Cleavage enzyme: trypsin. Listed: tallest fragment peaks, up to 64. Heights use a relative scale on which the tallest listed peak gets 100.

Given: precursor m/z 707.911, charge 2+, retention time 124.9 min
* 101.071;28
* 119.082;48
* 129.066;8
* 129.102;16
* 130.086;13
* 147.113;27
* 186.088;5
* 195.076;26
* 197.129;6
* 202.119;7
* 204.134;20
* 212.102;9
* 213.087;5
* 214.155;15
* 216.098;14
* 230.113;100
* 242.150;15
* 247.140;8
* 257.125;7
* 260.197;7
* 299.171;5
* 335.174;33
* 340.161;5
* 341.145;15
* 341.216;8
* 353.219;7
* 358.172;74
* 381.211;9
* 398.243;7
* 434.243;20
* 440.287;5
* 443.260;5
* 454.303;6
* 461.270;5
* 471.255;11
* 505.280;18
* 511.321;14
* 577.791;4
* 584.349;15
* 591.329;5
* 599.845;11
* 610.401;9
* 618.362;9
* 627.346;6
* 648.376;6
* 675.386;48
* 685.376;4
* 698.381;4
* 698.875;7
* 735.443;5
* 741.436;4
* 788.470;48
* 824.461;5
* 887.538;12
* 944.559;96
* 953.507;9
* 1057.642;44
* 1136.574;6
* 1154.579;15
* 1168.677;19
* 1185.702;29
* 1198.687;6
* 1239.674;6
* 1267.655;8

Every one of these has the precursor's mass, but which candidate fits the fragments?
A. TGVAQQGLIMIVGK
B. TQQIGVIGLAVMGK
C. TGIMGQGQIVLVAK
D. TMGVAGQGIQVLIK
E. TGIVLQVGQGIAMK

B
Per candidate, the matched b and y ions number 2 for A, 16 for B, 1 for C, 2 for D and 1 for E.

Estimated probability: 0.99
What each peak is: 230.113: b2, 944.559: y10, 358.172: b3, 788.470: y8, 675.386: y7, 1057.642: y11, 335.174: y3, 1185.702: y12, 101.071: imm Q, 147.113: y1, 434.243: y4, 204.134: y2, 1168.677: y12-NH3, 505.280: y5, 129.102: y1-H2O, 214.155: internal QI-CO, 341.145: b3-NH3, 242.150: internal QI, 130.086: y1-NH3, 887.538: y9, 471.255: b4, 212.102: b2-H2O, 618.362: y6, 341.216: internal GLAV, 257.125: internal QQ, 202.119: a2, 627.346: b6, 213.087: b2-NH3, 340.161: b3-H2O, 299.171: internal QIG, 443.260: a4
Looks chimeric with: TNPERLIENSIK, 2+, precursor 707.39. Ions: 216.098: b2, 260.197: y2, 461.270: y4, 824.461: b7, 953.507: b8, 1154.579: b10, 1198.687: y10